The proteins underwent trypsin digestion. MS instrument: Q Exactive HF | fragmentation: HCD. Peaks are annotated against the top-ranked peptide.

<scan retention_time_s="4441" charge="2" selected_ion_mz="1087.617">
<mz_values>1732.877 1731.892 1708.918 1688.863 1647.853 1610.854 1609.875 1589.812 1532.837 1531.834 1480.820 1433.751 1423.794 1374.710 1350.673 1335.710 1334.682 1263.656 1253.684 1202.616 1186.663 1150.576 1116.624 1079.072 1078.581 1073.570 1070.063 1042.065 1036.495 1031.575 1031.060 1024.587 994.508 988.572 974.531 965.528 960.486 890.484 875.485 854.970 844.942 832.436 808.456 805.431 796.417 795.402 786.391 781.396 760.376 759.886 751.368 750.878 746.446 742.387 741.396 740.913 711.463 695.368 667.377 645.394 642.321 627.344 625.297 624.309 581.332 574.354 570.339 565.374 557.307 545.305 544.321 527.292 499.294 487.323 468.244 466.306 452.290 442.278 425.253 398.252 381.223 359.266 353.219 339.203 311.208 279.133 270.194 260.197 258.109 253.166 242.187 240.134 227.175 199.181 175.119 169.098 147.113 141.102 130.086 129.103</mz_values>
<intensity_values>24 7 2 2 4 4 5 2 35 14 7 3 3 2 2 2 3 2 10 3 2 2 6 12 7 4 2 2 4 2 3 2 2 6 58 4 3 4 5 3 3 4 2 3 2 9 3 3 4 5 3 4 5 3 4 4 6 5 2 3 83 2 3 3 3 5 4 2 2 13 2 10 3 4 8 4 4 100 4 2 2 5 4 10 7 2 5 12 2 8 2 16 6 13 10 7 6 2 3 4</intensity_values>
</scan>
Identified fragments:
129.103 → y1-H2O
130.086 → y1-NH3
147.113 → y1
199.181 → a2
227.175 → b2
240.134 → int PAA
242.187 → y2-H2O
260.197 → y2
339.203 → int PAAV
353.219 → int IPAA
359.266 → y3
466.306 → b5
468.244 → int PAAVE
487.323 → y5
565.374 → b6
574.354 → y6
627.344 → y12 2+
645.394 → y7
740.913 → y15 2+
746.446 → y8
796.417 → y16-H2O 2+
805.431 → y16 2+
808.456 → b9
854.970 → y17 2+
875.485 → y9
890.484 → y18 2+
965.528 → y20-H2O 2+
974.531 → y20 2+
988.572 → y10
1031.060 → y21 2+
1116.624 → y11
1186.663 → b12
1253.684 → y12
1423.794 → y14
1480.820 → y15
1609.875 → y16
1708.918 → y17
Call: LIPAAVEGGLHQIETASGAVLK
Estimated probability: 0.99
Competing matches: none
Mods: none
Molecular formula: C97H164N26O30
Share of listed intensity explained: 33%
Backbone bonds with an ion: 19 of 21
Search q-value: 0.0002
Order not shown by the fragments: P3-A4, G18-A19